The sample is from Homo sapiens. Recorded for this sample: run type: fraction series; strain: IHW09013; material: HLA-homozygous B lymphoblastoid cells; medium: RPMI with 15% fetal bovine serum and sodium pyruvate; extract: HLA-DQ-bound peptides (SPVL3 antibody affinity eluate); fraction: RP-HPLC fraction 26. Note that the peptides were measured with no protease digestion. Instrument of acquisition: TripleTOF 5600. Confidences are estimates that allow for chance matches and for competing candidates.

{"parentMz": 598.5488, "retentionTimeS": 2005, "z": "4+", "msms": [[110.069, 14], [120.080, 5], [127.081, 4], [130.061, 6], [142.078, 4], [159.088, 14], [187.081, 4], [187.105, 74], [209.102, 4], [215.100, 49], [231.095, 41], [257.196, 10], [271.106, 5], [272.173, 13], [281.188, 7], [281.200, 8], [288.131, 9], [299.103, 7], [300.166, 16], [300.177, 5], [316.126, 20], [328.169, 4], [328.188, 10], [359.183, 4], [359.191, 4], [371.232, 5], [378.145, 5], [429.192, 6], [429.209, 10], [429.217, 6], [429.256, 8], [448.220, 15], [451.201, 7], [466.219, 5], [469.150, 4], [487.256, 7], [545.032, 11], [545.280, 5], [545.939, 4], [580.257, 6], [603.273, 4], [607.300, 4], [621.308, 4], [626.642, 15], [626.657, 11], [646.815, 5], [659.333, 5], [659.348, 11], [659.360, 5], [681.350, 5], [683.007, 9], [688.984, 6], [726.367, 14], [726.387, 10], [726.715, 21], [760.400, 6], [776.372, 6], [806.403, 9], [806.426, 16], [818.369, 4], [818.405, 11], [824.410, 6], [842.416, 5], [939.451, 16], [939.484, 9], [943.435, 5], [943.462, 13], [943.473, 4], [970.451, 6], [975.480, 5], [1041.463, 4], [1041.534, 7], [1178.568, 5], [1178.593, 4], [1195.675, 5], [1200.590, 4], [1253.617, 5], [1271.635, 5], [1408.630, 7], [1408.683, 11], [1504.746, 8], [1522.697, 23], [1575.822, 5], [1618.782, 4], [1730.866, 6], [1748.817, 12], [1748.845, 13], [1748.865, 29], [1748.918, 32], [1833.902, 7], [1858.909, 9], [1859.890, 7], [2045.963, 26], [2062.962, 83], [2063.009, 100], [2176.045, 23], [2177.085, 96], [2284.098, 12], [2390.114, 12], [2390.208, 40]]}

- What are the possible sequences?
    DVIWELLNHAQEHFGKDKPD (confidence 99%)

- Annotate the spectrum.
  Imm-H 110.069, Imm-F 120.080, a2 187.105, b2 215.100, y2 231.095, b3 328.188, y3 359.191, int(IWE) 429.209, int(FGKD) 448.220, int(NHAQ) 451.201, y18^4 545.032, y18^4 iso1 545.280, y14^3 545.939, y16^3 626.642, y6 659.333, y18^3 726.367, y7 806.403, y14^2 818.405, y16^2 939.451, y8 943.462, y10 1200.590, y11-H2O 1253.617, y11 1271.635, y12 1408.683, y13 1522.697, y14-NH3 1618.782, y15-H2O 1730.866, y15 1748.865, y16-H2O 1859.890, y17-H2O 2045.963, y18 2177.085